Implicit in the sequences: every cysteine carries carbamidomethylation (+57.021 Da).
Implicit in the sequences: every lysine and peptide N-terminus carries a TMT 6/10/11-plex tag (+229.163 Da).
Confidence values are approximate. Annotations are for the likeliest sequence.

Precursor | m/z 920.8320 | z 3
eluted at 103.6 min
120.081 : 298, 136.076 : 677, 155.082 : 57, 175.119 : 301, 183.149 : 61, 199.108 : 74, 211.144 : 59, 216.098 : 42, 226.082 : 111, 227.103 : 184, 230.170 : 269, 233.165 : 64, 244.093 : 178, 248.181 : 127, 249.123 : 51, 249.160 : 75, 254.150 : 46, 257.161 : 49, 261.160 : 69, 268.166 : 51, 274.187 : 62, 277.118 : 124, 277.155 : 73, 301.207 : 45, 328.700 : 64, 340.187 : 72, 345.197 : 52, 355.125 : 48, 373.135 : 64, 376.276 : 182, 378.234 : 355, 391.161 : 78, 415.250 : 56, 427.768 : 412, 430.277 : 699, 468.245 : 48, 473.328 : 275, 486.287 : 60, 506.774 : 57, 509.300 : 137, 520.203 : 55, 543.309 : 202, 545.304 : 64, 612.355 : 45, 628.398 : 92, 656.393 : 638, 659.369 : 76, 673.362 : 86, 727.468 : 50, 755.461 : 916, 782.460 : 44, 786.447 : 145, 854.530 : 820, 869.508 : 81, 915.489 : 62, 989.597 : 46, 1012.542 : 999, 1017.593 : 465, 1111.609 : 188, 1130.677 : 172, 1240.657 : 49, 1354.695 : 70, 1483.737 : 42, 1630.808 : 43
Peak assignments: 175.12 is y1 +R, 274.19 is y2 +V, 430.28 is y4 +GV, 545.30 is y5 +D, 673.36 is y6 +Q, 786.45 is y7 +I, 915.49 is y8 +E, 1012.54 is y9 +P, 506.77 is y9^2+, 1111.61 is y10 +V, 1240.66 is y11 +E, 1354.70 is y12 +N, 1483.74 is y13 +E, 1630.81 is y14 +F, 301.21 is b1 +A, 415.25 is b2 +N, 486.29 is b3 +A, 543.31 is b4 +G, 656.39 is b5 +L, 755.46 is b6 +V, 854.53 is b7 +V, 1017.59 is b8 +Y, 1130.68 is b9 +L, 257.16 is y2-NH3, 628.40 is a5, 727.47 is a6, 989.60 is a8, 199.11 is internal PE-CO, 216.10 is internal EN-CO, 226.08 is internal EN-H2O, 227.10 is internal PE, 233.17 is internal LF-CO, 244.09 is internal EN, 249.12 is internal FE-CO, 249.16 is internal YL-CO, 261.16 is internal LF, 277.12 is internal FE, 277.16 is internal YL, 340.19 is internal PEI, 355.13 is internal ENE-H2O, 373.14 is internal ENE, 391.16 is internal FEN, 468.25 is internal PEIQ, 520.20 is internal FENE, 120.08 is immonium F, 136.08 is immonium Y, 230.17 is intact tag
Candidate: ANAGLVVYLFENEVPEIQDGVVR
Confidence: 99%
Mods: only the fixed ones
Molecular formula: C122[13C]4H199N30[15N]O38
Theoretical neutral mass: 2759.4697 Da
Precursor mass error: +1.6 ppm
Bonds covered: 21 of 22
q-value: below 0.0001
Observed mass: 2759.474 Da
Residues whose order the peaks leave open: G20-V21

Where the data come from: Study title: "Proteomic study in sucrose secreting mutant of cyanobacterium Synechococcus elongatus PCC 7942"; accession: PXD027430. Sample source (organism): Synechococcus elongatus PCC 7942 = FACHB-805. Experimental condition: strain: PCC 7942. Digestion of the proteins employed trypsin. These spectra were measured on Q Exactive HF.